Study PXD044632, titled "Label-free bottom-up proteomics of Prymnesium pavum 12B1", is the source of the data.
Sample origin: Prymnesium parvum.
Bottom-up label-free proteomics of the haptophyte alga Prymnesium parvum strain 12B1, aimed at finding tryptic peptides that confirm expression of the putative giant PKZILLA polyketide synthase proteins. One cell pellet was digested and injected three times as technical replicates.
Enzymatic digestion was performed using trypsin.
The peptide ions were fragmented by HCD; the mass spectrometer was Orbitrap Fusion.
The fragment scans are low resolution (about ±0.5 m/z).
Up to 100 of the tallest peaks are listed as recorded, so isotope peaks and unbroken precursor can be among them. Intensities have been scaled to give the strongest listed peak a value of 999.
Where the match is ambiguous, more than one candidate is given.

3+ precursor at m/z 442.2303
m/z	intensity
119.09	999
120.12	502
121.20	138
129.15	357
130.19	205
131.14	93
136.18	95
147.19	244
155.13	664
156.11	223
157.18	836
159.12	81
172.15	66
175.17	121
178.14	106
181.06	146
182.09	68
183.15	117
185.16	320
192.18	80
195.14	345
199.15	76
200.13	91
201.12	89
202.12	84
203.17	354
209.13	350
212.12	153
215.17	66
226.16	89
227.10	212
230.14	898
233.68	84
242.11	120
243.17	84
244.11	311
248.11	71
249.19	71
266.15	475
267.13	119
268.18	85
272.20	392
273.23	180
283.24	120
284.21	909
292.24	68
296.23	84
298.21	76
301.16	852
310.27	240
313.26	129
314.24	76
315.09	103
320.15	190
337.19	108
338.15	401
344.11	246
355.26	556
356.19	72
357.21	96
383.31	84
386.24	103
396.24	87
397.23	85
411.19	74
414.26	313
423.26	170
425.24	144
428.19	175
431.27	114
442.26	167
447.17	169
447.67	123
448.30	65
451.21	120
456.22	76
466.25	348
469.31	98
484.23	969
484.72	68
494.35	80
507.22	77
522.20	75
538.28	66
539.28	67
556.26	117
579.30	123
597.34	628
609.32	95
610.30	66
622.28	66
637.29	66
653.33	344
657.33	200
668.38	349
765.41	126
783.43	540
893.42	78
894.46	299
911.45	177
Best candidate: TQALQDAIEAHK (confidence 0.99)
Mods: none
From protein: Thioredoxin domain-containing protein (AB1Y20_008236, A0AB34IWA8)
Position in protein: 147-158
Organism: Prymnesium parvum
Assigned peaks: 129.15 (y1-H2O), 147.19 (y1), 178.14 (y3++), 212.12 (b2-H2O), 230.14 (b2), 266.15 (y2-H2O), 284.21 (y2), 301.16 (b3), 337.19 (y3-H2O), 355.26 (y3), 356.19 (y3 13C), 386.24 (a4), 396.24 (b4-H2O), 414.26 (b4), 456.22 (y8++), 484.23 (y4), 539.28 (y10-H2O++), 579.30 (y5-H2O), 597.34 (y5), 657.33 (b6), 668.38 (y6), 783.43 (y7), 894.46 (y8-NH3), 911.45 (y8)